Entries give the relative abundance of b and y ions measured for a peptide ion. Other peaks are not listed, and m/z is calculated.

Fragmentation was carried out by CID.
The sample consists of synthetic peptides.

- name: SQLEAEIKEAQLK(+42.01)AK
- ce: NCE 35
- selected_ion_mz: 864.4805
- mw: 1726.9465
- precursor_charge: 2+
329.182(7) = b3
388.255(14) = y3
415.243(2) = y7^2
458.225(8) = b4
479.290(2) = y8^2
501.340(17) = y4
529.262(7) = b5
535.832(4) = y9^2
600.353(1) = y10^2
614.314(1) = b11^2
629.398(13) = y5
635.872(20) = y11^2
658.304(21) = b6
700.435(57) = y6
755.909(4) = b13^2
756.935(51) = y13^2
771.388(22) = b7
791.428(5) = b14^2
820.965(6) = y14^2
829.478(80) = y7
899.483(5) = b8
957.573(100) = y8
1028.526(20) = b9
1070.657(71) = y9
1099.563(15) = b10
1199.699(41) = y10
1227.622(12) = b11
1270.737(47) = y11
1340.706(15) = b12
1399.779(18) = y12
1510.811(16) = b13
1512.863(11) = y13
1581.848(6) = b14

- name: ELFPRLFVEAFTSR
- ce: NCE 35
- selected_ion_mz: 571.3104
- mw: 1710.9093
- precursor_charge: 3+
175.119(2) = y1
243.134(7) = b2
255.637(5) = y4^2
262.151(16) = y2
291.156(8) = y5^2
355.677(13) = y6^2
363.199(50) = y3
390.202(4) = b3
405.211(13) = y7^2
452.258(3) = b7^2
478.745(10) = y8^2
487.255(2) = b4
501.792(13) = b8^2
510.267(100) = y4
581.304(53) = y5
601.832(19) = b10^2
613.338(5) = y10^2
661.864(65) = y11^2
675.366(5) = b11^2
710.347(45) = y6
725.890(4) = b12^2
735.399(49) = y12^2
769.406(1) = b13^2
809.415(13) = y7
903.509(3) = b7
956.484(2) = y8
1002.577(2) = b8

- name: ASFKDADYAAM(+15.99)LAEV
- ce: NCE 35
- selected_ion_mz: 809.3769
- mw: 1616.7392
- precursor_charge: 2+
247.129(2) = y2
318.166(2) = y3
431.250(4) = y4
434.240(2) = b4
549.267(3) = b5
578.285(8) = y5
594.255(12) = b11^2
620.304(7) = b6
649.323(17) = y6
650.798(39) = b12^2
656.808(2) = y12^2
686.316(39) = b13^2
720.360(13) = y7
730.342(5) = y13^2
735.331(14) = b7
750.837(100) = b14^2
773.858(4) = y14^2
883.423(8) = y8
898.394(23) = b8
969.431(23) = b9
998.450(6) = y9
1040.468(15) = b10
1184.514(1) = y11
1187.504(14) = b11
1300.588(10) = b12
1371.625(21) = b13

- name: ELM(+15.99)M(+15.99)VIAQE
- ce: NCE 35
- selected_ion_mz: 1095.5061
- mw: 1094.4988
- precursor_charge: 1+
390.169(2) = b3
460.240(2) = y4
537.205(4) = b4
559.309(1) = y5
636.273(34) = b5
706.344(7) = y6
749.357(68) = b6
820.394(89) = b7
853.379(9) = y7
948.453(100) = b8

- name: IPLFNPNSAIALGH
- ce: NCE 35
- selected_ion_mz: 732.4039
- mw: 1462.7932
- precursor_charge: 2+
211.144(3) = b2
213.098(5) = y2
324.228(5) = b3
326.182(7) = y3
391.711(1) = y8^2
397.219(13) = y4
440.238(3) = y9^2
471.297(8) = b4
497.259(2) = y10^2
510.303(7) = y5
570.793(2) = y11^2
581.341(5) = y6
585.340(27) = b5
627.336(12) = y12^2
668.373(15) = y7
675.862(100) = y13^2
682.392(15) = b6
782.416(6) = y8
796.435(4) = b7
879.468(89) = y9
883.467(3) = b8
954.504(11) = b9
993.511(43) = y10
1067.588(9) = b10
1138.625(15) = b11
1140.580(30) = y11
1251.710(10) = b12
1253.664(13) = y12
1308.731(12) = b13
1350.716(2) = y13

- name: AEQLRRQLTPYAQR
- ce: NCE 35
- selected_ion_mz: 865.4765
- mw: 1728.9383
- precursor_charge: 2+
598.331(13) = b5
634.331(13) = y5
678.873(13) = b11^2
714.391(13) = b12^2
735.378(27) = y6
754.432(13) = b6
765.437(93) = y12^2
778.421(87) = b13^2
848.462(100) = y7
976.521(13) = y8
1132.622(7) = y9
1555.834(13) = b13

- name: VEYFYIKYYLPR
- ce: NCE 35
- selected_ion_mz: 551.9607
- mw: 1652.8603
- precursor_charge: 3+
229.118(7) = b2
385.256(2) = y3
392.182(1) = b3
420.242(1) = y6^2
476.784(1) = y7^2
558.316(3) = y8^2
631.850(11) = y9^2
702.313(10) = b5
711.382(4) = y5
713.382(100) = y10^2
777.903(18) = y11^2
815.397(2) = b6

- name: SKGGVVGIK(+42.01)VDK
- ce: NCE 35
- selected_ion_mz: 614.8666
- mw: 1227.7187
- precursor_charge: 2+
216.134(13) = b2
262.140(6) = y2
273.156(2) = b3
330.177(2) = b4
361.208(6) = y3
400.747(4) = y7^2
429.246(19) = b5
528.314(28) = b6
531.314(17) = y4
541.814(1) = b11^2
571.351(9) = y11^2
585.336(4) = b7
644.398(6) = y5
698.420(12) = b8
701.419(60) = y6
800.488(71) = y7
868.525(9) = b9
899.556(8) = y8
956.578(14) = y9
967.594(12) = b10
1013.599(100) = y10
1082.620(16) = b11

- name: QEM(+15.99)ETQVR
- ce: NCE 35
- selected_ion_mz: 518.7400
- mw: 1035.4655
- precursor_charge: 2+
175.119(29) = y1
258.108(7) = b2
274.187(42) = y2
390.189(33) = y6^2
402.246(47) = y3
405.144(8) = b3
454.711(25) = y7^2
503.294(100) = y4
534.186(3) = b4
632.336(38) = y5
635.234(6) = b5
779.372(18) = y6
862.361(4) = b7
908.414(7) = y7

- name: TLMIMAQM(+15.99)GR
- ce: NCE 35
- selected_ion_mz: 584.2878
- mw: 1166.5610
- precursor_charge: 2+
175.119(2) = y1
215.139(18) = b2
232.140(9) = y2
346.180(34) = b3
355.160(3) = y6^2
379.176(15) = y3
411.702(3) = y7^2
459.264(33) = b4
477.222(53) = y8^2
507.234(33) = y4
533.764(6) = y9^2
578.271(46) = y5
590.304(3) = b5
661.341(16) = b6
709.312(100) = y6
789.400(9) = b7
822.396(50) = y7
936.435(14) = b8
953.437(43) = y8
993.457(4) = b9

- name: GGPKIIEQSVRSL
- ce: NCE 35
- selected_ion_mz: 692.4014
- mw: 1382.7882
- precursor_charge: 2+
283.687(2) = b6^2
340.198(10) = b4
375.235(7) = y3
453.282(28) = b5
474.303(5) = y4
561.336(13) = y5
566.366(13) = b6
583.338(34) = b11^2
626.854(10) = b12^2
635.380(17) = y11^2
663.891(2) = y12^2
818.437(40) = y7
823.467(4) = b8
910.499(3) = b9
931.521(100) = y8
1009.568(5) = b10
1044.605(39) = y9
1172.700(3) = y10

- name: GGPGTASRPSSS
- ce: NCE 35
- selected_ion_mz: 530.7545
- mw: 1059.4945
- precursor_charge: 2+
212.103(2) = b3
269.124(5) = b4
370.172(14) = b5
377.167(39) = y4
425.207(4) = y9^2
434.717(3) = b10^2
441.209(18) = b6
473.733(100) = y10^2
478.233(22) = b11^2
502.244(3) = y11^2
620.300(48) = y6
684.342(52) = b8
691.337(48) = y7
792.385(12) = y8
849.406(4) = y9
868.427(3) = b10

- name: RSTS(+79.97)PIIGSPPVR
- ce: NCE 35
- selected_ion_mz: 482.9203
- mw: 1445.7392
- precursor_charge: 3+
173.098(1) = b3^2
175.119(3) = y1
186.124(2) = y3^2
234.650(14) = y4^2
256.597(100) = b4^2
274.187(36) = y2
278.166(12) = y5^2
305.123(9) = b5^2
306.677(6) = y6^2
361.665(12) = b6^2
363.219(22) = y7^2
371.240(6) = y3
418.207(91) = b7^2
419.761(8) = y8^2
446.718(82) = b8^2
468.293(80) = y4
490.234(6) = b9^2
512.186(7) = b4
538.760(6) = b10^2
551.786(2) = y10^2
555.325(33) = y5
587.287(3) = b11^2
602.310(4) = y11^2
609.239(5) = b5
612.346(69) = y6
636.821(4) = b12^2
645.826(6) = y12^2
722.323(74) = b6
725.430(11) = y7
835.407(11) = b7
892.429(4) = b8
979.461(2) = b9

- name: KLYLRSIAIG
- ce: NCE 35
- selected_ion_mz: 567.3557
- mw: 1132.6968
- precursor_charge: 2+
189.123(3) = y2
242.186(3) = b2
405.250(2) = b3
437.779(7) = b7^2
460.277(2) = y5
473.298(33) = b8^2
503.308(3) = y9^2
518.334(3) = b4
529.840(100) = b9^2
616.378(4) = y6
674.435(3) = b5
729.462(7) = y7
761.467(1) = b6
874.551(7) = b7
892.525(29) = y8
945.588(11) = b8
1005.609(23) = y9